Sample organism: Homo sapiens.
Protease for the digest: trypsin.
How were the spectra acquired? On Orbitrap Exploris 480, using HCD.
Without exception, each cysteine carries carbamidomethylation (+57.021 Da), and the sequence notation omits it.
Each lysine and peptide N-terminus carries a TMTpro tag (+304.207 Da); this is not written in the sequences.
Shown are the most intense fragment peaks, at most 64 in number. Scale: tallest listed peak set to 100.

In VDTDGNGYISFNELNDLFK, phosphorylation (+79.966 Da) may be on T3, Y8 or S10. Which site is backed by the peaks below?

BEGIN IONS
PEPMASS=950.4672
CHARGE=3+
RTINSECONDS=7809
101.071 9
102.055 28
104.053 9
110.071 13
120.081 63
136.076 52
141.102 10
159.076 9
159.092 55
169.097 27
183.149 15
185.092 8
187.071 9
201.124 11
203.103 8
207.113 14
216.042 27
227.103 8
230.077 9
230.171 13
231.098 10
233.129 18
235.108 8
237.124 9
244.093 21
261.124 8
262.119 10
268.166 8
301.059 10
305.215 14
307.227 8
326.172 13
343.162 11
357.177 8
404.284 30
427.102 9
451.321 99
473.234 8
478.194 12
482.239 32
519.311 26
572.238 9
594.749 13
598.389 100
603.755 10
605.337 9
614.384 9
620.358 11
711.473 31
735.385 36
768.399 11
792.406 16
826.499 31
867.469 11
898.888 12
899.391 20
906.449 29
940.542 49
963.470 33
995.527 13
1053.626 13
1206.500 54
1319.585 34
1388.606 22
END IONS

The modification lies on Y8, hence VDTDGNGY[+79.9663]ISFNELNDLFK. Modification at Y8 explains b(8) at 1206.500 and b(9) at 1319.585; modification at S10 does not. Judged by b(4) at 735.385, b(6) at 906.449 and b(7) at 963.470, the fit is to Y8 and not to T3.

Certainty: secure
Annotation: 451.321 [y(1)] | 598.389 [y(2)] | 711.473 [y(3)] | 826.499 [y(4)] | 940.542 [y(5)] | 1053.626 [y(6)] | 404.284 [b(1)] | 519.311 [b(2)] | 620.358 [b(3)] | 735.385 [b(4)] | 792.406 [b(5)] | 906.449 [b(6)] | 963.470 [b(7)] | 1206.500 [b(8)] | 1319.585 [b(9)] | 1388.606 [b(10)-H2O] | 201.124 [internal IS] | 207.113 [internal SF-CO] | 230.077 [internal ND] | 235.108 [internal SF] | 244.093 [internal NE] | 262.119 [internal FN] | 301.059 [internal GY[+79.9663]] | 343.162 [internal LND] | 357.177 [internal NEL] | 478.194 [internal SFNE] | 102.055 [imm(E)] | 120.081 [imm(F)] | 136.076 [imm(Y)] | 216.042 [imm(Y(ph))] | 305.215 [whole tag]